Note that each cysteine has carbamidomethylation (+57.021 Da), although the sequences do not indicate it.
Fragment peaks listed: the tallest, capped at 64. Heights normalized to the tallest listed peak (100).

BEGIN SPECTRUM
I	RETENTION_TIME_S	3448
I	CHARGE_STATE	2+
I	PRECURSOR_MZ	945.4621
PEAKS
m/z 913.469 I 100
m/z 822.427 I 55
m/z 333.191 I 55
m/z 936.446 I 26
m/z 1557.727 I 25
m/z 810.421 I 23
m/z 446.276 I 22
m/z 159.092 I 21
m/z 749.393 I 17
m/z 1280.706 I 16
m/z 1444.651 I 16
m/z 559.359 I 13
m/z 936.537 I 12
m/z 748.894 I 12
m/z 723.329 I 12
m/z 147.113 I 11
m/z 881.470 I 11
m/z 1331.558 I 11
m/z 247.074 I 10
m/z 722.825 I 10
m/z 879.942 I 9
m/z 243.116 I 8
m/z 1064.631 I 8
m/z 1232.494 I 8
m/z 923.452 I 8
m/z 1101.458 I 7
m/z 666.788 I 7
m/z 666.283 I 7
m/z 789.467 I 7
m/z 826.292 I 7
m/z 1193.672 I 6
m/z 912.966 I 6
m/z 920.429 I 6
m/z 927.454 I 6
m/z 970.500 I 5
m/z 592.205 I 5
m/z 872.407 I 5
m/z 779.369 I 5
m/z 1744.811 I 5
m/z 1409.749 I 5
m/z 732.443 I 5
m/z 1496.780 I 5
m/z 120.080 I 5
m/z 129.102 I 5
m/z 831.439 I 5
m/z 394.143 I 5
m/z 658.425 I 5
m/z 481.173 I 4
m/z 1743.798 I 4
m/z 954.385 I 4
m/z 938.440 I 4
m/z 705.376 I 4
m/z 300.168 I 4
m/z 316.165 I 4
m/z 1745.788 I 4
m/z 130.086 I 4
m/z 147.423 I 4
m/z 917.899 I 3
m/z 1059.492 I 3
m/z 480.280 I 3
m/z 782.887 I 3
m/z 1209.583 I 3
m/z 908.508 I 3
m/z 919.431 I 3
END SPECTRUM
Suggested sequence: MDFSESEKFMVLLWK
Probability: 0.99
Precursor mass error: -0.4 ppm | Intensity explained: 66% | Neutral mass: 1888.910 Da | Residues the ladder does not order: none
Peaks accounted for:
* 120.080 = imm F
* 129.102 = y1-H2O
* 130.086 = y1-NH3
* 147.113 = y1
* 159.092 = imm W
* 247.074 = b2
* 300.168 = int LW
* 316.165 = y2-NH3
* 333.191 = y2
* 394.143 = b3
* 446.276 = y3
* 481.173 = b4
* 559.359 = y4
* 592.205 = b5-H2O
* 658.425 = y5
* 666.283 = b11(2+)
* 666.788 = b11(2+) iso1
* 705.376 = y11(2+)
* 722.825 = b12(2+)
* 723.329 = b12(2+) iso1
* 748.894 = y12(2+)
* 749.393 = y12(2+) iso1
* 779.369 = b13(2+)
* 789.467 = y6
* 822.427 = y13(2+)
* 826.292 = b7
* 872.407 = b14(2+)
* 879.942 = y14(2+)
* 936.537 = y7
* 954.385 = b8
* 1064.631 = y8
* 1101.458 = b9
* 1193.672 = y9
* 1232.494 = b10
* 1280.706 = y10
* 1331.558 = b11
* 1409.749 = y11
* 1444.651 = b12
* 1496.780 = y12
* 1557.727 = b13
* 1743.798 = b14
* 1744.811 = b14 iso1

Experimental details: The sample: run type: standard. Fragmentation used: HCD. Sample: chemically synthesised peptides.